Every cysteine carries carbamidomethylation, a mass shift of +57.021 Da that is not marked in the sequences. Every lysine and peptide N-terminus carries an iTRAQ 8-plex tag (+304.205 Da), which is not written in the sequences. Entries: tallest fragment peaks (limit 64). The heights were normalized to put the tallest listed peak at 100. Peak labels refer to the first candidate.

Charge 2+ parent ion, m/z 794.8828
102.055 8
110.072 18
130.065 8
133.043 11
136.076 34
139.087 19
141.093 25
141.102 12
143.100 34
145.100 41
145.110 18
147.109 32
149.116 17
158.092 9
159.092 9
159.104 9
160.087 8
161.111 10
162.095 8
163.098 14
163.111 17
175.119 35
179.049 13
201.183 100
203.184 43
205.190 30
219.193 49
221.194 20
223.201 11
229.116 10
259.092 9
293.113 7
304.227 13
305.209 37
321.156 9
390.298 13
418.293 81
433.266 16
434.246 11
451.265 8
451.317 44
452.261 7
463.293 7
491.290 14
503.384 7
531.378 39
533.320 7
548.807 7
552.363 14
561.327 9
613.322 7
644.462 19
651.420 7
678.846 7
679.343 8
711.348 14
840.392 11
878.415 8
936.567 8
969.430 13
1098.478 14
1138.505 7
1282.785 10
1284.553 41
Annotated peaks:
- y1, 175.12
- y3, 451.27
- y5, 711.35
- y6, 840.39
- y7, 969.43
- y8, 1098.48
- b1, 491.29
- b4, 878.42
- b6, 1138.51
- y1-NH3, 158.09
- y2-NH3, 321.16
- y3-NH3, 434.25
- a1, 463.29
- imm E, 102.06
- imm Y, 136.08
- imm W, 159.09
Likeliest peptide: WQ(deam)EEMELYR
Conf.: 0.99
Could also be: none
PTMs: deamidation on Q2; Mass error: -2.2 ppm; Protein match: Apolipoprotein A-I (APOA1, P02647); Location: 132-140; Protein's organism: Homo sapiens

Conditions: Origin (species): Homo sapiens. Sample details: material: uterosacral ligament connective tissue. Protease for the digest: trypsin. Spectra from Q Exactive.